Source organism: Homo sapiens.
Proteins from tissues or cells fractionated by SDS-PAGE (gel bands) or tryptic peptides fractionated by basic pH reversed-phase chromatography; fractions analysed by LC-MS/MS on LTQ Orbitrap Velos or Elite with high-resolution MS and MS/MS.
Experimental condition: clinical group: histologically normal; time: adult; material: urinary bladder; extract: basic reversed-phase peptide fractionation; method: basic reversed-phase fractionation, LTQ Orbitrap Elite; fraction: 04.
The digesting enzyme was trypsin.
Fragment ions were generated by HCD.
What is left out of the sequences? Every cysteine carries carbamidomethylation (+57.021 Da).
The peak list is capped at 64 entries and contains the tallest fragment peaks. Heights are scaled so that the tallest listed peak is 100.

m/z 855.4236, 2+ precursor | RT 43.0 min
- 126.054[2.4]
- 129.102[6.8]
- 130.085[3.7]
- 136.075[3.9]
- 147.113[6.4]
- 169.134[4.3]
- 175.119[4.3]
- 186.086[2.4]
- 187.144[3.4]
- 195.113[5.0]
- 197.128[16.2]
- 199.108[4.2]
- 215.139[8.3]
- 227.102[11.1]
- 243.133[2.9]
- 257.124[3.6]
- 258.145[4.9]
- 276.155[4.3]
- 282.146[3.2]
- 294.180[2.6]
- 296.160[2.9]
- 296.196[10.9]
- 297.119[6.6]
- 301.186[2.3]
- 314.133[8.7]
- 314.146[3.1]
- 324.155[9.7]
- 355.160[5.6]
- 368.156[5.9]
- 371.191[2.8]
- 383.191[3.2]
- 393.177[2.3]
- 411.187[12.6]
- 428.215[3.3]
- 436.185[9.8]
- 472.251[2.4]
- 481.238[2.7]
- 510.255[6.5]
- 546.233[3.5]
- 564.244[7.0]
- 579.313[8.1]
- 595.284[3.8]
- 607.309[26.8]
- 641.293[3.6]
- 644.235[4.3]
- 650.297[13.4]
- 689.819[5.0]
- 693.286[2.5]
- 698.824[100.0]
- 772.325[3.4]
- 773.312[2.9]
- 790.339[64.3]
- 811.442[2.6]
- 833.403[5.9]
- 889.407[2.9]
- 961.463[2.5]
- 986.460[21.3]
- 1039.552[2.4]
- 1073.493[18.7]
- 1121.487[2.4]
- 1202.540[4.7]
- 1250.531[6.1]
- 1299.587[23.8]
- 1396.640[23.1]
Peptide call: LTVPPESPVPEQCEK
Match probability: 0.99
Formula: C74H120N18O26S; Monoisotopic mass: 1708.8342 Da; Share of listed intensity explained: 83%; Source protein: Myocardial zonula adherens protein (MYZAP, P0CAP1); Measured neutral mass: 1708.833 Da
Interpreted peaks: y1-H2O+ (129.102) | y1-NH3+ (130.085) | y1+ (147.113) | a2+ (187.144) | internal PP (195.113) | b2-H2O+ (197.128) | internal PE-CO (199.108) | b2+ (215.139) | internal PE (227.102) | y2-H2O+ (258.145) | y2+ (276.155) | internal VPP (294.180) | b3-H2O+ (296.196) | internal PES (314.133) | internal PPE (324.155) | internal PEQ (355.160) | internal PPES (411.187) | y3+ (436.185) | internal PESPV (510.255) | y4-H2O+ (546.233) | y4+ (564.244) | internal PPESPV (607.309) | y11-H2O++ (641.293) | internal PEQCE (644.235) | y11++ (650.297) | y12-H2O++ (689.819) | y5+ (693.286) | y12++ (698.824) | y6-H2O+ (772.325) | y6-NH3+ (773.312) | y6+ (790.339) | y7+ (889.407) | y8+ (986.460) | y9+ (1073.493) | y10+ (1202.540) | y11+ (1299.587) | y12+ (1396.640)